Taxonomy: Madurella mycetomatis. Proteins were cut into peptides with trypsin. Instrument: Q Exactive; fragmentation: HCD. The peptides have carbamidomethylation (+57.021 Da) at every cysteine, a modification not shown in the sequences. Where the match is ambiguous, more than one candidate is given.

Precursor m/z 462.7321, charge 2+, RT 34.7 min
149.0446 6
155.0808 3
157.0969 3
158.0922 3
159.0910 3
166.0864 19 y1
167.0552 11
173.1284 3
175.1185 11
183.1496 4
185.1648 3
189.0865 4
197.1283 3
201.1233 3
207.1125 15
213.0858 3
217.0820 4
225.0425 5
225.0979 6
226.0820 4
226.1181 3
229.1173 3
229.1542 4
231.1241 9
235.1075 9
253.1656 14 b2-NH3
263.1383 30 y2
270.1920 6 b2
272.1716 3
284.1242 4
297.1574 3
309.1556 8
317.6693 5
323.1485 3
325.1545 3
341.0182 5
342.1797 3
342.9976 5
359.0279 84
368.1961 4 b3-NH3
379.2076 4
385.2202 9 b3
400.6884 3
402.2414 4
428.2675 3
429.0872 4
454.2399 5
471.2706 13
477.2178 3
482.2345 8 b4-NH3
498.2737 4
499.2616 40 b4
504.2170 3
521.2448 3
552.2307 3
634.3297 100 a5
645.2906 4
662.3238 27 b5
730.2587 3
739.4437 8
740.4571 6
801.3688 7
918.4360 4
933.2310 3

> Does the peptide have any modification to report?
No, none to report.

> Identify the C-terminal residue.
F, phenylalanine.

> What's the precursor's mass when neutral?
Mass (neutral) 923.450 Da, computed as (m/z − 1.00728) × 2.

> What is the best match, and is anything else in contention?
LRDNYPF - very likely

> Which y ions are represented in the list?
y1 and y2.

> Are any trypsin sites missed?
1 altogether: after R2.

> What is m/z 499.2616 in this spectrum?
mz=499.2616; ion=b4; description=the first 4 residues (LRDN), charge 1+